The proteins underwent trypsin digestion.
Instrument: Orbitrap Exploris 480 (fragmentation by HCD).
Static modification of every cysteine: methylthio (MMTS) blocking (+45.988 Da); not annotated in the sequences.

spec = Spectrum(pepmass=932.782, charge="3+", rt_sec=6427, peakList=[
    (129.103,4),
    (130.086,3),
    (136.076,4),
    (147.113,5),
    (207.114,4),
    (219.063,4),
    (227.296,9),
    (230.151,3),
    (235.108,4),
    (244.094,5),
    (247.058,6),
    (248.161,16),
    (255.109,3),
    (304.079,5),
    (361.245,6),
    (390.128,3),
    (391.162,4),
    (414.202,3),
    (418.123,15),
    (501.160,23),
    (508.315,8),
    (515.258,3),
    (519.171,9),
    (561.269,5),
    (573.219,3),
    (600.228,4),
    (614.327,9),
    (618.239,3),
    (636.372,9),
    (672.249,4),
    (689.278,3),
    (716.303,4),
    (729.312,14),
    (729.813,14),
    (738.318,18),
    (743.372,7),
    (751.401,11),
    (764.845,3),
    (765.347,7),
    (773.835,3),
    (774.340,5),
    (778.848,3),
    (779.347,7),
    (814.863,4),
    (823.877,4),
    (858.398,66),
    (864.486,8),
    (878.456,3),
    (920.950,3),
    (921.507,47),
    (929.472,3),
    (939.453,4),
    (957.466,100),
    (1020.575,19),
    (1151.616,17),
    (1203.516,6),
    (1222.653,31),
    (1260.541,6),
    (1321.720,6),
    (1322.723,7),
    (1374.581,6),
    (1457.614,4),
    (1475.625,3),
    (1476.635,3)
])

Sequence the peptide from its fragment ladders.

With a charge of 3+, the precursor at m/z 932.782 amounts to 2795.324 Da as a neutral molecule.

Beginning at water plus a proton (19.018), read the y ions from the C-terminus:
y1 147.113: +128.095 = K
y2 248.161: +101.048 = T
y3 361.245: +113.084 = L/I
y4 508.315: +147.070 = F
y5 636.372: +128.057 = Q
y6 751.401: +115.029 = D
y7 864.486: +113.085 = L/I
y8 921.507: +57.021 = G
y9 1020.575: +99.068 = V
y10 1151.616: +131.041 = M
y11 1222.653: +71.037 = A
y12 1321.720: +99.067 = V
Subtract the last y ion from the whole peptide (MH+): 1474.61 = an unassigned stretch

Stepping through the b ions from the N-terminus, beginning from a proton (1.007):
b? 515.258: +514.251 = an unassigned stretch
b? 614.327: +99.069 = V
b? 743.372: +129.045 = E
b? 858.398: +115.026 = D
b? 957.466: +99.068 = V
b? 1203.516: +246.050 = a gap, perhaps C(+45.99) + P, or D + M
b? 1260.541: +57.025 = G
b? 1374.581: +114.040 = N
b? 1475.625: +101.044 = T

Sequence with mass gaps: [514.251 Da]VEDV[246.050 Da]GNTVAMVGLDQFLTK. Mass does not tell L from I, so L stands for either.

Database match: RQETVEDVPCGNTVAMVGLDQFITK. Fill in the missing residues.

The gap of 514.251 is RQET, calculated 514.250.
The gap of 246.050 is PC[Methylthio], calculated 246.050.
The peptide's calculated mass is 2795.329 Da.

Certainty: confident, 99%
Ions assigned: 129.103 is y1-H2O, 130.086 is y1-NH3, 147.113 is y1, 219.063 is internal PC-CO, 230.151 is y2-H2O, 244.094 is internal DQ, 247.058 is internal PC, 248.161 is y2, 304.079 is internal PCG, 361.245 is y3, 391.162 is internal DQF, 414.202 is internal GLDQ, 418.123 is internal PCGN, 508.315 is y4, 515.258 is b4, 519.171 is internal PCGNT, 614.327 is b5, 618.239 is internal PCGNTV, 636.372 is y5, 729.312 is b13-H2O++, 729.813 is b13-H2O++ M+1, 738.318 is b13++, 743.372 is b6, 751.401 is y6, 778.848 is b14-H2O++, 814.863 is b15-NH3++, 858.398 is b7, 864.486 is y7, 921.507 is y8, 929.472 is a8, 939.453 is b8-H2O, 957.466 is b8, 1020.575 is y9, 1151.616 is y10, 1203.516 is b10, 1222.653 is y11, 1260.541 is b11, 1321.720 is y12, 1322.723 is y12 M+1, 1374.581 is b12, 1457.614 is b13-H2O, 1475.625 is b13, 1476.635 is b13 M+1